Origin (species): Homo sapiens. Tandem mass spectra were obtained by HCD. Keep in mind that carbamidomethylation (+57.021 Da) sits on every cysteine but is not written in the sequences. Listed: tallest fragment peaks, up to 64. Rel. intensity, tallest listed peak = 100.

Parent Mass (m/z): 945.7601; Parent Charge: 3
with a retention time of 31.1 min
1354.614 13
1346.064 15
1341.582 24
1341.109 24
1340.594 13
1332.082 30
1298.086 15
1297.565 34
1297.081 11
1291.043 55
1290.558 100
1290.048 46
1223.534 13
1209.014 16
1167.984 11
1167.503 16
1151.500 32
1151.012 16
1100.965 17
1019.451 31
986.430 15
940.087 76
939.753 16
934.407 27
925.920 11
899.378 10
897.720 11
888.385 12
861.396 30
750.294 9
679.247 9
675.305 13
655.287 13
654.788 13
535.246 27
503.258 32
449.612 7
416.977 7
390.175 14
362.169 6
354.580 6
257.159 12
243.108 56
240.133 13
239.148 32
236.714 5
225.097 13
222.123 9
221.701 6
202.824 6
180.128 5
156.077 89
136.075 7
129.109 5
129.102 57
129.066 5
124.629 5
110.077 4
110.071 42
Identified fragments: y1 = 156.077 | y2 = 243.108 | y3 = 390.175 | y4 = 503.258 | y6 = 675.305 | y9 = 986.430 | y12^2 = 654.788 | y17^2 = 925.920 | y21^2 = 1151.012 | y23^2 = 1290.048 | b2 = 257.159 | b4 = 535.246 | b15^2 = 861.396 | b22^2 = 1223.534 | b23^2 = 1297.081 | b24^2 = 1340.594 | y2-18 = 225.097 | y12-18 = 1290.558 | b2-18 = 239.148 | b2-17 = 240.133 | b20-17^2 = 1100.965 | b24-17^2 = 1332.082 | precursor-18^3 = 939.753 | precursor-17^3 = 940.087 | immonium H = 110.071 | immonium Y = 136.075 | y12^2 isotope = 655.287
Assignment: KQYDTYGEEGLKDGHQSSHGDIFSH, 0.90
PTMs: none
Molecular formula: C122H175N35O44
Monoisotopic mass: 2834.2532 Da
Precursor error: +1.9 ppm
Share of listed intensity explained: 61%
From protein: DnaJ homolog subfamily B member 11 (DNAJB11, Q9UBS4)
Residues the ladder does not order: K1-Q2, Y3-D4, T5-E8, E9-D13, G14-H15, S17-H19, G20-D21